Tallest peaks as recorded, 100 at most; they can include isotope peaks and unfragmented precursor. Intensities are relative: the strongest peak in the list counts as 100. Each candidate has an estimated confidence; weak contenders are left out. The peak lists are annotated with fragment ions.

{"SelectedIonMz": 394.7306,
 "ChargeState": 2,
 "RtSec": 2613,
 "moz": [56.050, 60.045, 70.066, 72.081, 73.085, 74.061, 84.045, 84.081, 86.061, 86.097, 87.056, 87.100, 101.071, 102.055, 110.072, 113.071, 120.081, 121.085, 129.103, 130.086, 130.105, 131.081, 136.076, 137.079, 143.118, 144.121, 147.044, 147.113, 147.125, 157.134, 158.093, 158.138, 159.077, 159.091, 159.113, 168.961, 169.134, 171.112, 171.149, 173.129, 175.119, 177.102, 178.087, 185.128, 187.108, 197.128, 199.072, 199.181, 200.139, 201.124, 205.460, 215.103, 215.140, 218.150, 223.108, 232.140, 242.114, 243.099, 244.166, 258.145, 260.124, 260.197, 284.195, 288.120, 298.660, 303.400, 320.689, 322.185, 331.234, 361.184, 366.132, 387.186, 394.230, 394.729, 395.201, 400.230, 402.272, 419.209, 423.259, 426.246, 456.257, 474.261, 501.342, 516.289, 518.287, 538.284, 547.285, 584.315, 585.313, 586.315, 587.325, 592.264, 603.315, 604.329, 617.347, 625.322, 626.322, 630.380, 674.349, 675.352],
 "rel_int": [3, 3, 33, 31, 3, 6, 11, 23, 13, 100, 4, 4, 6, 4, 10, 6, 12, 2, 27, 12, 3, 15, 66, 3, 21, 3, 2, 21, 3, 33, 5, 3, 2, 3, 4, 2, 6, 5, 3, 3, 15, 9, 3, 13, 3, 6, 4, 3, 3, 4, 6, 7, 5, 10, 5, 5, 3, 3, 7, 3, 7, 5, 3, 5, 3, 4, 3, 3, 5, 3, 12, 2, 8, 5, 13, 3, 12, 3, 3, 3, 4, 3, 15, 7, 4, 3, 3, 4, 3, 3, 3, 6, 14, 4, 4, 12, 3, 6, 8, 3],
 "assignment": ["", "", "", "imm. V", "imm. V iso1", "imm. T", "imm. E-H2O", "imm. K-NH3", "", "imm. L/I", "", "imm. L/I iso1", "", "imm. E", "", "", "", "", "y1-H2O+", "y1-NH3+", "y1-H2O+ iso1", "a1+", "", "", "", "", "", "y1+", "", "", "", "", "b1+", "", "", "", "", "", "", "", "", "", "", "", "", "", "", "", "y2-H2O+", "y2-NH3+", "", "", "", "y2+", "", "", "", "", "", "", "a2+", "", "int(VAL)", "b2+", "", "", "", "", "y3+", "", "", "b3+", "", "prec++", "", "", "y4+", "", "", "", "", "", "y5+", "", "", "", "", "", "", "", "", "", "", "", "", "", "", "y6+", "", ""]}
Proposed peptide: [Carbamidomethyl]-TEVALAK
Probability correct: 0.70
Neutral mass: 787.447 Da

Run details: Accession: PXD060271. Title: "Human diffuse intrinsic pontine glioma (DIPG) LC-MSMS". Sampled organism(s): Homo sapiens. Recorded for this sample: material: cells; extract: anti-Flag immunoprecipitation. Proteins were proteolysed with trypsin. Acquisition: HCD on Q Exactive HF.